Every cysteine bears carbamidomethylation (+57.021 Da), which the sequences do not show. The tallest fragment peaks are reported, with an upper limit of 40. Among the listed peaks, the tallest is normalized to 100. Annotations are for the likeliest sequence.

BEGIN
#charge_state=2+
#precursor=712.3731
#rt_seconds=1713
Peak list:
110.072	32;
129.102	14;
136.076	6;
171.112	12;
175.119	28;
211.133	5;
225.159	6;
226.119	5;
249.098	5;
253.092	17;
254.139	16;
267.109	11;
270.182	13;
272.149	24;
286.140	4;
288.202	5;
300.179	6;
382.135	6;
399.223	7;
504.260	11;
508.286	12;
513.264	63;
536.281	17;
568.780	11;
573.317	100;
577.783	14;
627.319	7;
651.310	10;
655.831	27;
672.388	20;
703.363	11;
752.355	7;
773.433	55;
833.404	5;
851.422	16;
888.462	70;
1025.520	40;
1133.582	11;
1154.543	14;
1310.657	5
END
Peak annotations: 175.12 y1 | 288.20 y2 | 573.32 y5 | 672.39 y6 | 773.43 y7 | 888.46 y8 | 1025.52 y9 | 513.26 y9(2+) | 577.78 y10(2+) | 627.32 y11(2+) | 1310.66 y12 | 655.83 y12(2+) | 171.11 b2 | 270.18 b3 | 399.22 b4 | 536.28 b5 | 651.31 b6 | 752.36 b7 | 851.42 b8 | 568.78 b11(2+) | 504.26 y9-H2O(2+) | 833.40 b8-H2O | 508.29 a5 | 703.36 p-H2O(2+) | 249.10 int EH-H2O | 253.09 int HD | 267.11 int EH | 286.14 int GVE | 382.14 int EHD | 110.07 immonium H
Putative peptide: IGVEHDTVPGMIR
Match probability: 0.99
Mods: none
Elemental formula: C61H102N18O19S
Calculated monoisotopic mass: 1422.7289 Da
Mass error: +1.9 ppm
Explained intensity: 86%
Bond coverage: 10 of 12
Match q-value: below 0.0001
Source protein: DUF5723 domain-containing protein (MXAN_6774, Q1CXI2)
Organism: Myxococcus xanthus
Neutral mass: 1422.732 Da
Residues the ladder does not order: P9-M11

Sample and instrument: The biological material was derived from Myxococcus xanthus DK 1622. The digesting enzyme was trypsin. Run on Q Exactive.